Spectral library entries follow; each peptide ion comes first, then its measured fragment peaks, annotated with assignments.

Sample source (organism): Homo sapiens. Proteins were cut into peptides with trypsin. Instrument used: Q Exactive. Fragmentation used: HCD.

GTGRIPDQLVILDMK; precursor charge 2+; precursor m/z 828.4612
```
120.081: 32
129.102: 48 "y1-18"
130.086: 19 "y1-17"
136.075: 52
147.112: 44 "y1"
233.092: 14
262.118: 10
278.113: 44
278.153: 79 "y2"
342.202: 14 "ILD internal"
372.199: 11 "b4"
375.235: 12
393.179: 31 "y3"
469.755: 35 "b9^2"
488.317: 11
506.263: 32 "y4"
519.289: 32 "b10^2"
575.830: 13 "b11^2"
617.360: 22
619.346: 27 "y5"
697.361: 37 "b7"
716.428: 11
825.419: 17 "b8"
830.470: 15
849.446: 12
931.518: 33
938.502: 33 "b9"
959.556: 10 "y8"
1009.578: 17 "a10"
1037.571: 66 "b10"
1046.544: 46
1117.580: 35
1122.658: 21 "a11"
1150.654: 44 "b11"
1171.633: 12 "y10"
1231.625: 41
1235.742: 13 "a12"
1263.740: 26 "b12"
1378.771: 100 "b13"
1509.807: 14 "b14"
```
Assignment confidence: 0.99

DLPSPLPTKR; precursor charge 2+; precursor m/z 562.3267
```
102.055: 4
110.071: 5
120.081: 15
129.102: 16
136.075: 5
143.118: 7
147.112: 3
157.097: 24 "PS-28 internal"
167.081: 4 "PS-18 internal"
171.112: 3
175.119: 12 "y1"
183.112: 3
183.149: 13 "LP-28 internal"
185.092: 35 "PS internal"
201.123: 55 "a2"
211.144: 14 "LP internal"
219.149: 4
229.118: 11 "b2"
242.149: 2
251.160: 3
264.133: 4
280.165: 3
326.171: 4 "b3"
327.202: 2 "PTK internal"
356.228: 50 "y6^2"
367.233: 3
395.228: 4 "LPSP internal"
399.744: 19 "y7^2"
404.736: 13
439.265: 8 "y8-18^2"
448.270: 66 "y8^2"
484.287: 3 "y4-17"
501.313: 52 "y4"
504.813: 4 "y9^2"
593.264: 2
614.395: 7 "y5"
711.448: 100 "y6"
798.480: 35 "y7"
808.465: 9
895.533: 68 "y8"
```
Assignment confidence: 0.99